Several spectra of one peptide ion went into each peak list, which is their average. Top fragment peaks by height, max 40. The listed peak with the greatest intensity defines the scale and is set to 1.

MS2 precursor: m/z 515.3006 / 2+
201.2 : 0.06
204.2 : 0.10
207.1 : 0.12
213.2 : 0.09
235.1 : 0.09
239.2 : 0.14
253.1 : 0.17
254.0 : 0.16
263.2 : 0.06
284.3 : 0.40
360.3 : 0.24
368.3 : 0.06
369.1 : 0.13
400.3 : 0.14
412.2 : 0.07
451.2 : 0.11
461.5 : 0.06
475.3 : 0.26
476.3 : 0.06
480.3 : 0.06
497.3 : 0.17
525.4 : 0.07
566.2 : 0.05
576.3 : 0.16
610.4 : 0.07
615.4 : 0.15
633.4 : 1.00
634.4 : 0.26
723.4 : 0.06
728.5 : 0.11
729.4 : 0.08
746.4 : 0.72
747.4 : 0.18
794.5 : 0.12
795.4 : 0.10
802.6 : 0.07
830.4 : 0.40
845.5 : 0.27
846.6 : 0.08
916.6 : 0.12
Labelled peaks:
m/z 204.2: y2
m/z 360.3: y4
m/z 475.3: y5
m/z 576.3: y6
m/z 633.4: y7
m/z 746.4: y8
m/z 845.5: y9
m/z 916.6: y10
m/z 284.3: b3
m/z 615.4: y7-18
m/z 728.5: y8-18
m/z 476.3: y5+i
m/z 634.4: y7+i
m/z 747.4: y8+i
m/z 846.6: y9+i
Leading candidate: LAVLGTN(+0.98)GVGK
Confidence in the match: very strong, 99%
PTMs: deamidation on N7
Matched intensity: 60%
Taxon: Escherichia coli
Stretches of unproven order: G8-V9, G10-K11

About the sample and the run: The biological material was derived from Escherichia coli. The fragmentation method was HCD. MS2 resolution: low (0.5 m/z tolerance).